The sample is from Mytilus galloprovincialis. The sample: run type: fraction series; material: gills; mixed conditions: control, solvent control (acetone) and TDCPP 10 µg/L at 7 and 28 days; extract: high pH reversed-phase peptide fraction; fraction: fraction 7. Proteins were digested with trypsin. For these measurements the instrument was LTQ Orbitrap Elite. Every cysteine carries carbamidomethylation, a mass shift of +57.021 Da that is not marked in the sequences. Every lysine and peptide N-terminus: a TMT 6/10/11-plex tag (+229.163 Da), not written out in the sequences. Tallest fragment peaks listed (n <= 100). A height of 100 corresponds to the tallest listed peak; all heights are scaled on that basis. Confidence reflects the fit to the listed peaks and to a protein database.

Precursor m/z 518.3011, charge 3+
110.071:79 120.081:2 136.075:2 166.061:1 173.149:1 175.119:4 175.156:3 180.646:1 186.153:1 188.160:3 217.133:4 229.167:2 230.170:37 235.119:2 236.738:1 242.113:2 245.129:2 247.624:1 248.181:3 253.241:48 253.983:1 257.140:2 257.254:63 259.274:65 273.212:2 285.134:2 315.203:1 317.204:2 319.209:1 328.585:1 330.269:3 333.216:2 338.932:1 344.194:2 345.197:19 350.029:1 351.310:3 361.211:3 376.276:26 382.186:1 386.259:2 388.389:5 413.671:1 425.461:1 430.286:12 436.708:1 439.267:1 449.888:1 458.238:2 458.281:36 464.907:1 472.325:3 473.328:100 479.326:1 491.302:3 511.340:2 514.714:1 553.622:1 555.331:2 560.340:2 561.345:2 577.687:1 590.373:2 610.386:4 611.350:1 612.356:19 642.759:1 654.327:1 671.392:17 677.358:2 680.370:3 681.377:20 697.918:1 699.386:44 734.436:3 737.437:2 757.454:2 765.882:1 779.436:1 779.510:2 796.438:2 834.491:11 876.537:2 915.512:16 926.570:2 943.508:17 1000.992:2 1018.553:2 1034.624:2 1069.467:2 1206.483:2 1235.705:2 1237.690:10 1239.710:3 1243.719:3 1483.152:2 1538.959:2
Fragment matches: {"immonium H": 110.071, "immonium F": 120.081, "int(PF-CO)": 217.133, "tag ion": 230.170, "int(HP)": 235.119, "int(PGS)": 242.113, "int(PF)": 245.129, "int(FH-CO)": 257.140, "int(FH)": 285.134, "a1": 317.204, "b1": 345.197, "y1": 376.276, "int(PFH)": 382.186, "a2": 430.286, "b2": 458.281, "y2": 473.328, "b3": 555.331, "y3": 610.386, "b4": 612.356, "a5": 671.392, "b5-H2O": 681.377, "b5": 699.386, "y4": 757.454, "b6": 796.438, "a7": 915.512, "b7": 943.508}
Candidates:
  DIPGSPFHPK (99%)
Molecular formula: C67[13C]8H115N15[15N]2O18 | Theoretical neutral mass: 1551.8815 Da | Matched intensity: 60% | Cleavages seen: 9 of 9 | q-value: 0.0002 | Source protein: Filamin (MGAL_10B000650, A0A8B6DL76) | Protein positions: 1623-1632 | Residues whose order the peaks leave open: none